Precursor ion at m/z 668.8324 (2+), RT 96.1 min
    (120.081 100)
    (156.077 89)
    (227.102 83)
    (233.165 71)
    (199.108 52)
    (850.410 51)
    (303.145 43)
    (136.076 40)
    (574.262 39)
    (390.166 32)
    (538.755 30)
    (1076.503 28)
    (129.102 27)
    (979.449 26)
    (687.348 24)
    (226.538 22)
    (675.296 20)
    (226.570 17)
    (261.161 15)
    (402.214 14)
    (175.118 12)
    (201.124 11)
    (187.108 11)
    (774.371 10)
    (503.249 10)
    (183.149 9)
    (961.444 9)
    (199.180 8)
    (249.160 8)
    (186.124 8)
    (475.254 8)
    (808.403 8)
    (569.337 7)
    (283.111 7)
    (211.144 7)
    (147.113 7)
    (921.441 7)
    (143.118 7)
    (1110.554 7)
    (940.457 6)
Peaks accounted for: 156.077 is y1 | 303.145 is y2 | 402.214 is y3 | 574.262 is y5 | 687.348 is y6 | 850.410 is y7 | 979.449 is y8 | 1076.503 is y9 | 538.755 is y9²⁺ | 261.161 is b2 | 961.444 is y8-H2O | 233.165 is a2 | 199.108 is internal PE-CO | 227.102 is internal PE | 390.166 is internal PEY | 503.249 is internal PEYL | 675.296 is internal PEYLGD | 120.081 is F immonium | 136.076 is Y immonium
Matches: {"LFPEYLGDVFH": "secure, 99%"}
Calculated mass: 1335.6499 Da
Precursor mass error: +0.2 ppm
Matched intensity: 78%
Bonds covered: 8 of 10
From protein: Uncharacterized protein (Ferpe_1141, H9UCJ9)
Protein's organism: Fervidobacterium pennivorans
Neutral mass: 1335.650 Da
Cleavage: one end was not made by the enzyme
Order taken from the database: L1-F2, G7-D8

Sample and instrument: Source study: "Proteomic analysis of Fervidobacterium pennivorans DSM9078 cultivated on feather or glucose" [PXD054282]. Source species: Fervidobacterium pennivorans DSM 9078. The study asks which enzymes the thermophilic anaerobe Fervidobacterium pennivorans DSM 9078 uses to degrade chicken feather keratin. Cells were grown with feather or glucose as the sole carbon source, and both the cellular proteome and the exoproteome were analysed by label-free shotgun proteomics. Sample details: strain: DSM 9078; genome: CP003260. Protein digestion was performed with trypsin. These spectra were measured on Orbitrap Exploris 480.